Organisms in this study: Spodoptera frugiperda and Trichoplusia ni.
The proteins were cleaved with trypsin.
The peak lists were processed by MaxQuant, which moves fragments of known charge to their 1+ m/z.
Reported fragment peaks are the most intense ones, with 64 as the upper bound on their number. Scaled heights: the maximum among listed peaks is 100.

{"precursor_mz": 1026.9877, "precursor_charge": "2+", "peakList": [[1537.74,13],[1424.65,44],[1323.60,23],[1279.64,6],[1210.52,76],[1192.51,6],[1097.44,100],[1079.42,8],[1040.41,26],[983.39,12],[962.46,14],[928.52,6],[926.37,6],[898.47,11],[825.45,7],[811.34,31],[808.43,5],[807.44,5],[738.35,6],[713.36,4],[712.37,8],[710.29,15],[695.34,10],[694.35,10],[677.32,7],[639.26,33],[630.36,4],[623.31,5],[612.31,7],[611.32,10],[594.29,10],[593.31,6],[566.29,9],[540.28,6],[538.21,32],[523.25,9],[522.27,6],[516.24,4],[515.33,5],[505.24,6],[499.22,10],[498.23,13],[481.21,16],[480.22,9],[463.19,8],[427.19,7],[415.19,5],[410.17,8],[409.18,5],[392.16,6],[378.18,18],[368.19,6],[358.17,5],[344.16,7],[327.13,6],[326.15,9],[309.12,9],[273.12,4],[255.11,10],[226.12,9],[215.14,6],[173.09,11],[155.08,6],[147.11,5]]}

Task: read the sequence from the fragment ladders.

In neutral form, the 2+ precursor at m/z 1026.9877 has a mass of 2051.961 Da.

We read the y series from the C-terminus, starting from water plus a proton (19.018):
y1 147.11: +128.09 = K
y3 378.18: +231.07 = tentatively A + C(+57.02), order unknown
y4 538.21: +160.03 = C(+57.02)
y5 639.26: +101.05 = T
y6 710.29: +71.03 = A
y7 811.34: +101.05 = T
y8 926.37: +115.03 = D
y9 983.39: +57.02 = G
y10 1040.41: +57.02 = G
y11 1097.44: +57.03 = G
y12 1210.52: +113.08 = L/I
y13 1323.60: +113.08 = L/I
y14 1424.65: +101.05 = T
y15 1537.74: +113.09 = L/I
The gap from the last y ion to the whole peptide (MH+) is 515.23, which corresponds to a gap, not read here

In the b series, reading runs from the N-terminus and begins at a proton (1.007):
b2 173.09: +172.08 = tentatively A + T, order unknown
b4 358.17: +185.08 = tentatively A + N, or G + Q, order unknown
b5 415.19: +57.02 = G
b6 516.24: +101.05 = T

That gives [gap 172.08][gap 185.08]GTLTLLGGGDTATC(cam)[gap 231.07]K; these steps do not settle the rest. L stands for leucine or isoleucine, which have the same mass.

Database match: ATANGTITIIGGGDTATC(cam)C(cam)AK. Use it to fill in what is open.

172.08 Da is AT, whose residues add up to 172.085.
185.08 Da is AN, whose residues add up to 185.080.
231.07 Da is C(cam)A, whose residues add up to 231.068.
Total: 2051.962 Da calculated, 2051.961 Da from the precursor.

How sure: high
Fragment ions: 147.11 y1+ +K | 378.18 y3+ +C(cam)A | 538.21 y4+ +C(cam) | 639.26 y5+ +T | 710.29 y6+ +A | 811.34 y7+ +T | 926.37 y8+ +D | 983.39 y9+ +G | 1040.41 y10+ +G | 1097.44 y11+ +G | 1210.52 y12+ +I | 1323.60 y13+ +I | 1424.65 y14+ +T | 1537.74 y15+ +I | 173.09 b2+ +AT | 358.17 b4+ +AN | 415.19 b5+ +G | 516.24 b6+ +T | 1079.42 y11-H2O+ | 1192.51 y12-H2O+ | 155.08 b2-H2O+ | 226.12 b3-H2O+ | 498.23 b6-H2O+ | 499.22 b6-NH3+ | 611.32 b7-H2O+ | 712.37 b8-H2O+ | 825.45 b9-H2O+ | 215.14 internal TI | 255.11 internal NGT-H2O | 273.12 internal NGT | 344.16 internal TANG